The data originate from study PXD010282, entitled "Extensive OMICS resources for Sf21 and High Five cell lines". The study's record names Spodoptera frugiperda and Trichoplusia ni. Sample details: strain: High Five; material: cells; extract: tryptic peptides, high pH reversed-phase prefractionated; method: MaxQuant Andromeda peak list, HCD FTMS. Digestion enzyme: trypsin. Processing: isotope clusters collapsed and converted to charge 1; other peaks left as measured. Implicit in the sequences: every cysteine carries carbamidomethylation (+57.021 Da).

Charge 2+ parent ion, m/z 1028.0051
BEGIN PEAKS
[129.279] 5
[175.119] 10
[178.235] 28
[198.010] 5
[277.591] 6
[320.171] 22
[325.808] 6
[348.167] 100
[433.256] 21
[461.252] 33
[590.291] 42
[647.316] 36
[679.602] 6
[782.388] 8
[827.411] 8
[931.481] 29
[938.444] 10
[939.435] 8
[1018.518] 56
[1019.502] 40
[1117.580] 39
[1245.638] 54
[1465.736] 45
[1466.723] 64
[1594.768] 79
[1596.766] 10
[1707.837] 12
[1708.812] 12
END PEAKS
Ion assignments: 175.119 (y1), 931.481 (y8), 1018.518 (y9), 1117.580 (y10), 1245.638 (y11), 1465.736 (y13), 1594.768 (y14), 1707.837 (y15), 348.167 (b3), 461.252 (b4), 590.291 (b5), 647.316 (b6), 938.444 (b8), 320.171 (a3), 433.256 (a4), 1019.502 (p-NH3++)
Sequences that fit:
1. [-17.0265]-QVHLEGYQVSGQCQALVR (prob. 0.99)
Mods: cyclisation to pyroglutamate on the N-terminus | Mass error: -2.3 ppm | Matched intensity: 79% | Observed mass: 2053.996 Da | Order not fixed by the main ion series: Q1-H3, G11-V17